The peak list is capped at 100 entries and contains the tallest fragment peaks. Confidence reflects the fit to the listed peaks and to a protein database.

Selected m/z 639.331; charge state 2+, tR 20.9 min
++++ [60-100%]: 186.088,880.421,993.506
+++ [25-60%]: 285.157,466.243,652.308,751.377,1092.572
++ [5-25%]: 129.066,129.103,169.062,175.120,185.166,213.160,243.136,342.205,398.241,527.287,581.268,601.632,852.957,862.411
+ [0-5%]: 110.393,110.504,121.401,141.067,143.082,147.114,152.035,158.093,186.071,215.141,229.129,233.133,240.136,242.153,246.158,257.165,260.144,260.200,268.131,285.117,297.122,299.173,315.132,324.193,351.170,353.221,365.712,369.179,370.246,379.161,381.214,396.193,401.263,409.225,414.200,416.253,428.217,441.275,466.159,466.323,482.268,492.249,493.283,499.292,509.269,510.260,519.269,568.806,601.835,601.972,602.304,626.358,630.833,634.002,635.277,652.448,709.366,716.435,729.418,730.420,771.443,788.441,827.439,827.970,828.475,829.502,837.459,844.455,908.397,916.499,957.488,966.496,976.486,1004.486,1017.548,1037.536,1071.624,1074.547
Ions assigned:
158.093 a2
169.062 b2-NH3
175.120 y1
185.166 internal VL-CO
186.088 b2
213.160 internal VL
215.141 internal LE-CO
229.129 y2-NH3
243.136 internal LE
246.158 y2
257.165 a3
268.131 b3-NH3
285.157 b3
324.193 internal VLE-H2O
342.205 internal VLE
370.246 a4
381.214 b4-NH3
398.241 b4
409.225 y3
441.275 internal VLEV
466.243 y4
499.292 a5
510.260 b5-NH3
527.287 b5
581.268 y5
602.304 y11-NH3++
626.358 b6
635.277 y6-NH3
652.308 y6
751.377 y7
862.411 y8-H2O
880.421 y8
976.486 y9-NH3
993.506 y9
1092.572 y10
Rank 1: GQVLEVADGYAR
Reliability: 99%
Other contenders: none
Formula: C55H88N16O19; Calculated mass: 1276.6412 Da; Backbone bonds with an ion: 10 of 11; From protein: Large ribosomal subunit protein bL9 (rplI, A0A8S0Y1P9); Position in protein: 16-27; Protein's organism: Acididesulfobacillus acetoxydans; Neutral mass: 1276.647 Da

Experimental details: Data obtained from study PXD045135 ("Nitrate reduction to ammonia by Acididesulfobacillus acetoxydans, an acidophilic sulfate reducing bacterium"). The sample is from Acididesulfobacillus acetoxydans. Conditions of this sample: strain: DSM 29876; material: cells; medium: anoxic basal medium with glycerol and yeast extract; time: mid-exponential phase; treatment: sulfate as electron acceptor (20 mM sulfate). Protein digestion was performed with trypsin. Instrument and fragmentation method: Orbitrap Exploris 480, HCD.